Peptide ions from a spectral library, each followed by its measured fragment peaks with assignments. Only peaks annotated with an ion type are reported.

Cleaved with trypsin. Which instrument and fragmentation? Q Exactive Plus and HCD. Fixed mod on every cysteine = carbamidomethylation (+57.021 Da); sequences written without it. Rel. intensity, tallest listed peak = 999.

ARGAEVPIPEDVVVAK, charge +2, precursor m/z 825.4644
129.065	35	int(GA)
129.102	471	y1-H2O
130.086	183	y1-NH3
143.117	45	int(VA-CO)
147.112	396	y1
171.111	42	int(VA)
183.148	44	int(PI-CO)
197.127	34	int(VP)
199.143	56	int(VV)
200.138	90	y2-H2O
201.123	90	y2-NH3
211.117	47	b2-NH3
211.143	44	int(PI)
218.149	473	y2
227.101	53	int(PE)
258.106	43	int(GAE)
317.217	316	y3
342.128	495	int(PED)
416.286	97	y4
441.196	215	int(PEDV)
485.244	110	b5
515.350	90	y5
540.265	121	int(PEDVV)
552.263	55	int(PIPED)
568.287	225	b11^2
584.310	245	b6
617.821	287	b12^2
639.335	36	int(PEDVVV)
667.360	58	b13^2
766.454	174	a8
794.447	999	b8
856.473	157	y8
1020.540	64	b10
1066.615	94	y10
1135.567	501	b11
1234.640	218	b12
1305.705	146	a13
1333.706	259	b13
1404.780	110	a14
1432.770	188	b14
1475.815	53	a15
1503.797	96	b15
Posterior probability: 99%